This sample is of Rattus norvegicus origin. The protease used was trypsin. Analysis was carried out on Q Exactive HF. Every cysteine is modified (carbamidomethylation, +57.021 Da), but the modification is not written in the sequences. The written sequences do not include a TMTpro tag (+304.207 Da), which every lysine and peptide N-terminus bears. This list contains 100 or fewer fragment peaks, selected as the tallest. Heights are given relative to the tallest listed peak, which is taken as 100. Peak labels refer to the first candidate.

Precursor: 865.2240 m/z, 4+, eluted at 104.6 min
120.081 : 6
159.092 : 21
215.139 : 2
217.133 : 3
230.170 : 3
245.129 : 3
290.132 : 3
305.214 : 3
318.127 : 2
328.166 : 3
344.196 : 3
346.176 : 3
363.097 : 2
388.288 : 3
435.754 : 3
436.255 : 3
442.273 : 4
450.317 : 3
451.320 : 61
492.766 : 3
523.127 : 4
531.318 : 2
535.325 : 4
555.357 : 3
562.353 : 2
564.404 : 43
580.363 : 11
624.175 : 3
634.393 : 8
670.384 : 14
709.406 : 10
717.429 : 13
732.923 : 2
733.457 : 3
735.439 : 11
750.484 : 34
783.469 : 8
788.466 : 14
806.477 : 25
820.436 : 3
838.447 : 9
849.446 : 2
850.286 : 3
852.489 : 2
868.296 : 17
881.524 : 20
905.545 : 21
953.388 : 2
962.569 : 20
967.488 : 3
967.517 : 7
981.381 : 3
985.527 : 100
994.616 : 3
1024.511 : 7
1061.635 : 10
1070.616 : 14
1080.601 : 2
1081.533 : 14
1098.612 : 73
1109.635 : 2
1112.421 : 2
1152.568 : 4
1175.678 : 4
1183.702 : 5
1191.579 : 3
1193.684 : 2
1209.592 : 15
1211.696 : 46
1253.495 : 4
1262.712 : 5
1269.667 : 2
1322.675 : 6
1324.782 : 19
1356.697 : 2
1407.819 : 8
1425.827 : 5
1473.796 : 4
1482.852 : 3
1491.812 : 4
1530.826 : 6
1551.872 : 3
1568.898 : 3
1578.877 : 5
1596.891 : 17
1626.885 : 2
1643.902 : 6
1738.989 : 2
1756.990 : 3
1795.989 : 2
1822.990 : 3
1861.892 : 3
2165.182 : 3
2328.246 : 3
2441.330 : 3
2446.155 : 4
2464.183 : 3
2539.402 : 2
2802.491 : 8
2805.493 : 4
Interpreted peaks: 451.32: y1; 580.36: y2; 709.41: y3; 838.45: y4; 967.49: y5; 1024.51: y6; 1081.53: y7; 1152.57: y8; 1209.59: y9; 1322.68: y10; 436.26: b1; 535.33: b2; 634.39: b3; 735.44: b4; 806.48: b5; 905.55: b6; 962.57: b7; 1061.64: b8; 1175.68: b9; 1262.71: b10; 1491.81: b12; 562.35: y2-H2O; 820.44: y4-H2O; 1191.58: y9-H2O; 717.43: b4-H2O; 788.47: b5-H2O; 1473.80: b12-H2O; 1530.83: b13-H2O; 1643.90: b14-H2O; 1756.99: b15-H2O; 120.08: immonium F; 305.21: intact tag
Best match: MVVTAVGVNSQTGIIFTLLGAGGEEEEK
Match probability: 99%
PTMs: only the fixed ones; Precursor mass error: -0.1 ppm; Share of listed intensity explained: 34%; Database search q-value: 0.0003
Likely co-fragmented peptide: HLDLSDLILTGNPFTCSCDIMWLK/4 at m/z 865.20, with 555.36: b2; 564.40: y2; 670.38: b3; 750.48: y3; 783.47: b4; 881.52: y4; 985.53: b6; 1098.61: b7; 1109.64: y6; 1211.70: b8; 1269.67: y7; 1324.78: b9; 1356.70: y8; 1425.83: b10; 1482.85: b11; 1596.89: b12; 1861.89: y12; 2464.18: b19